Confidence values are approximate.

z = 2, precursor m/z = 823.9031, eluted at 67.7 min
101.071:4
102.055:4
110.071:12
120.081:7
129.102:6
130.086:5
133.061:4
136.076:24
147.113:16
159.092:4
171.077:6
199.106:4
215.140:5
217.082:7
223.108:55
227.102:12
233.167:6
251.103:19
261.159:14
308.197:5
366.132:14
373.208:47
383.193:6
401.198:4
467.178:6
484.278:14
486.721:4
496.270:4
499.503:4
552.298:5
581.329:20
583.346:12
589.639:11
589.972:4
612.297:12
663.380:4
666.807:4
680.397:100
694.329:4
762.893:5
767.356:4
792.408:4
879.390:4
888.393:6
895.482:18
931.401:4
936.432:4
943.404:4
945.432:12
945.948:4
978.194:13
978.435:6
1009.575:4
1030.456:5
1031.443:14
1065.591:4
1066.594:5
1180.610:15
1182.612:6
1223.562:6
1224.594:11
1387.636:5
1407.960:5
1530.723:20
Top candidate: SYDTN(+0.98)GLSQPPLPEK [secure]
Formula: C72H111N17O27; Taxon: Homo sapiens; Measured neutral mass: 1645.792 Da
Assignments:
101.071:4 Imm-Q
102.055:4 Imm-E
110.071:12 unassigned
120.081:7 unassigned
129.102:6 y1-H2O+
130.086:5 y1-NH3+
133.061:4 unassigned
136.076:24 Imm-Y
147.113:16 y1+
159.092:4 unassigned
171.077:6 unassigned
199.106:4 int PE-CO
215.140:5 unassigned
217.082:7 int DT
223.108:55 a2+
227.102:12 int PE
233.167:6 unassigned
251.103:19 b2+
261.159:14 unassigned
308.197:5 int PPL
366.132:14 b3+
373.208:47 y3+
383.193:6 unassigned
401.198:4 unassigned
467.178:6 b4+
484.278:14 unassigned
486.721:4 unassigned
496.270:4 y9-NH3++
499.503:4 unassigned
552.298:5 unassigned
581.329:20 unassigned
583.346:12 y5+
589.639:11 unassigned
589.972:4 unassigned
612.297:12 unassigned
663.380:4 y6-NH3+
666.807:4 unassigned
680.397:100 y6+
694.329:4 unassigned
762.893:5 unassigned
767.356:4 unassigned
792.408:4 unassigned
879.390:4 unassigned
888.393:6 unassigned
895.482:18 y8+
931.401:4 unassigned
936.432:4 unassigned
943.404:4 unassigned
945.432:12 unassigned
945.948:4 unassigned
978.194:13 unassigned
978.435:6 unassigned
1009.575:4 unassigned
1030.456:5 unassigned
1031.443:14 unassigned
1065.591:4 y10+
1066.594:5 unassigned
1180.610:15 y11+
1182.612:6 unassigned
1223.562:6 unassigned
1224.594:11 unassigned
1387.636:5 unassigned
1407.960:5 unassigned
1530.723:20 unassigned

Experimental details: Sample origin: Homo sapiens. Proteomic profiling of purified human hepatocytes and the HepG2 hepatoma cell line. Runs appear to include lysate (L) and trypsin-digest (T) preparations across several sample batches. Experimental condition: method: Q Exactive, LC-MS/MS. MS2 fragmentation method: HCD.